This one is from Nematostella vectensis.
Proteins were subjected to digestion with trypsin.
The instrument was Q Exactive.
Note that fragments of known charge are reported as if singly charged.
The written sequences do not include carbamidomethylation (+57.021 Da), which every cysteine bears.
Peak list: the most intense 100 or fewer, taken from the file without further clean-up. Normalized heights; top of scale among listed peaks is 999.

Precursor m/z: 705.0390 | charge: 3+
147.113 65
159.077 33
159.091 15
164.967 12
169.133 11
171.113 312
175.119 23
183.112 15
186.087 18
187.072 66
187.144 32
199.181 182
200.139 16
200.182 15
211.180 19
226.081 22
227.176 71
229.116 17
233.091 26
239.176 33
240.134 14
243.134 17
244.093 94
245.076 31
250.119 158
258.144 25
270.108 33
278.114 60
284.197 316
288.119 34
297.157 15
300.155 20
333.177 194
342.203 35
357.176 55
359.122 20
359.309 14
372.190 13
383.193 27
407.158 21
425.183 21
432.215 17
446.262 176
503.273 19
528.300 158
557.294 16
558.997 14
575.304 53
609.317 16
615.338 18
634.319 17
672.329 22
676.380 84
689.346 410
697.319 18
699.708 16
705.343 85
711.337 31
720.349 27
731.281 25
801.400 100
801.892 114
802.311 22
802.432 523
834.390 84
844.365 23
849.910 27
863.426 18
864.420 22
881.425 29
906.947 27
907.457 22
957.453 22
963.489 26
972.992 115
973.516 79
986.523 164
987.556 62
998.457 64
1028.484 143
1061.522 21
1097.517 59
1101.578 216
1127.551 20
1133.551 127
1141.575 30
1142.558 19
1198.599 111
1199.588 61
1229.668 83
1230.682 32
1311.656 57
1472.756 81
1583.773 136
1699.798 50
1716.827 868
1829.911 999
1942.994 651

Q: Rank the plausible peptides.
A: GILLDENEKDAIINELGEK (prob. 99%)

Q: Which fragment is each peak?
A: 147.113 y1, 159.077 int DA-CO, 171.113 b2, 187.072 int DA, 199.181 int IL-CO, 200.182 int IL-CO M+1, 226.081 int EN-H2O, 227.176 int IL, 229.116 int LD, 243.134 int EL, 244.093 int EN, 245.076 int DE, 258.144 y2-H2O, 284.197 b3, 300.155 int DAI, 333.177 y3, 342.203 int LLD, 357.176 int INE, 359.122 int DEN, 372.190 int NEK, 446.262 y4, 557.294 y5-H2O, 575.304 y5, 615.338 y11++, 689.346 y6, 801.400 y14++, 802.432 y7, 849.910 y15-H2O++, 906.947 y16-NH3++, 963.489 y17-NH3++, 1101.578 y10, 1127.551 b10, 1198.599 b11, 1229.668 y11, 1230.682 y11 M+1, 1472.756 y13, 1699.798 y15-NH3, 1716.827 y15, 1829.911 y16, 1942.994 y17

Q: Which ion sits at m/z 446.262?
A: m/z 446.262 represents y4, namely the last 4 residues (LGEK), charge 1+.

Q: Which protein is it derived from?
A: Class II aldolase/adducin N-terminal domain-containing protein (NEMVEDRAFT_v1g99928, A7S0I1), residues 218 to 236.

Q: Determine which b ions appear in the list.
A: b2, b3, b10 and b11.